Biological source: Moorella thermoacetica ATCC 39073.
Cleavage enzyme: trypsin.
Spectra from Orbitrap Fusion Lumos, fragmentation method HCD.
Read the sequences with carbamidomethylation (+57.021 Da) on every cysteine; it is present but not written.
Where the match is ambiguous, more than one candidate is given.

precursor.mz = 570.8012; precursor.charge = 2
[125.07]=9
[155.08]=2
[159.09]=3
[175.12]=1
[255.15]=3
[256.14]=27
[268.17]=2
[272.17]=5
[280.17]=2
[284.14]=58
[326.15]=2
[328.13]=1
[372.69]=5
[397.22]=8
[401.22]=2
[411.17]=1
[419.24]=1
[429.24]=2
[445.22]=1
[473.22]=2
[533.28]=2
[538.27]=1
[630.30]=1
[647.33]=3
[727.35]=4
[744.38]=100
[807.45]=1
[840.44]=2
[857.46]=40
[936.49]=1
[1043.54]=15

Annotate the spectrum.
y_1 175.12, y_2 272.17, y_3 419.24, y_4 533.28, y_5 647.33, y_6 744.38, y_6 2+ 372.69, y_7 857.46, y_7 2+ 429.24, y_8 1043.54, b_2 284.14, b_3 397.22, y_2-NH3 255.15, y_5-NH3 630.30, y_6-NH3 727.35, y_7-NH3 840.44, a_2 256.14, int(PNN) 326.15, int(PNNF) 473.22, immonium W 159.09

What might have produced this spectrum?
  PWLPNNFPR (confidence 99%)

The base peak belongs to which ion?
m/z 744.38, ion y_6, the last 6 residues (PNNFPR), charge 1+.

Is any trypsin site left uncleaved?
Count: 0.